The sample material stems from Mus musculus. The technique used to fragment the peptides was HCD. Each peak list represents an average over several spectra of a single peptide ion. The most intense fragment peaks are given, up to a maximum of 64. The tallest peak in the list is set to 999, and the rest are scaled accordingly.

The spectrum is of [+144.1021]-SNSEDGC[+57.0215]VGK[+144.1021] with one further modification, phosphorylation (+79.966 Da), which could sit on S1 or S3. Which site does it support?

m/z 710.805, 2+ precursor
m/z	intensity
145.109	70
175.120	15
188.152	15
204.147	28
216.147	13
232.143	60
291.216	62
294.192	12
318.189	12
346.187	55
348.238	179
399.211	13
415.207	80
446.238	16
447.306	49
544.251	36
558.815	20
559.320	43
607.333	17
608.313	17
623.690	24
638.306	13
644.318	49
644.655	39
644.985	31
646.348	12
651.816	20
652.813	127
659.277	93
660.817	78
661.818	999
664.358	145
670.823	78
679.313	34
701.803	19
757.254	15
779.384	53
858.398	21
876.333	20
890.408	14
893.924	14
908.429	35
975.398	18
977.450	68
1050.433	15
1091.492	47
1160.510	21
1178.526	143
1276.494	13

The observation of b(1) at 232.143 and b(2) at 346.187 is consistent with S3 and inconsistent with S1. The site of modification is S3; the peptide is [+144.1021]-SNS[+79.9663]EDGC[+57.0215]VGK[+144.1021].

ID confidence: 0.99
Fragment matches: whole tag (145.109) | a(1) (204.147) | b(1) (232.143) | y(1) (291.216) | a(2) (318.189) | b(2) (346.187) | y(2) (348.238) | b(3)-98 (415.207) | y(3) (447.306) | b(4)-98 (544.251) | y(4) (607.333) | b(5)-98 (659.277) | precursor-98^2 (661.818) | y(5) (664.358) | precursor-18^2 (701.803) | b(5) (757.254) | y(6) (779.384) | b(7)-98 (876.333) | y(7) (908.429) | b(8)-98 (975.398) | y(8)-98 (977.450) | y(9)-98 (1091.492)